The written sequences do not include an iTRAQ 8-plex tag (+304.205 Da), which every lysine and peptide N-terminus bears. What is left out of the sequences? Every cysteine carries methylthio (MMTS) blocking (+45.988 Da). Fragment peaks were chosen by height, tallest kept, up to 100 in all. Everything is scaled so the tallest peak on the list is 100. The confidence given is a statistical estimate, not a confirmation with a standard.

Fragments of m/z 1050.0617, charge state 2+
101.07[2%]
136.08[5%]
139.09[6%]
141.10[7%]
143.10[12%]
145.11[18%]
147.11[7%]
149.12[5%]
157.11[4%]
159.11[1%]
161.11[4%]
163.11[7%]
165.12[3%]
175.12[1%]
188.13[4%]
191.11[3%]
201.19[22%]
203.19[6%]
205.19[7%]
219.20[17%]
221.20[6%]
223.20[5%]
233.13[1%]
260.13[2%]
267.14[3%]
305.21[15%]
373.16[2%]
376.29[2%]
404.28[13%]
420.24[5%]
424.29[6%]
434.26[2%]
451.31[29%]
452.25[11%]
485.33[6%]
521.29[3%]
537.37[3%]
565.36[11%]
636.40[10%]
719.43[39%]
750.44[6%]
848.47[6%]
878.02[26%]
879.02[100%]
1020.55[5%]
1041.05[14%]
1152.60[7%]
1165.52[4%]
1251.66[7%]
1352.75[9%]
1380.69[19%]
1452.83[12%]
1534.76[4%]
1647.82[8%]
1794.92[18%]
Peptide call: FLANEGDTVEPGNK
Probability correct: 0.99
Alternative assignments: nothing close
Molecular formula: C78[13C]14H147N23[15N]2O30; Calculated monoisotopic mass: 2098.1156 Da; Intensity explained: 31%; Bonds covered: 8 of 13; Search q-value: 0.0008
Annotated peaks: 451.31 y1; 719.43 y4; 848.47 y5; 1647.82 y13; 565.36 b2; 636.40 b3; 750.44 b4; 1251.66 b9; 1380.69 b10; 1534.76 b12; 424.29 a1; 537.37 a2; 1041.05 parent-18^2+; 305.21 intact tag

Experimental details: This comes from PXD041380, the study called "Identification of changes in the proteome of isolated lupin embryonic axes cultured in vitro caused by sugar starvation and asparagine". Species listed for the study: Lupinus albus and Lupinus mutabilis. Sample details: material: embryonic axes; time: 96 h in vitro culture; medium: Heller medium. Proteolysis was carried out with trypsin. Mass spectrometer used: Q Exactive.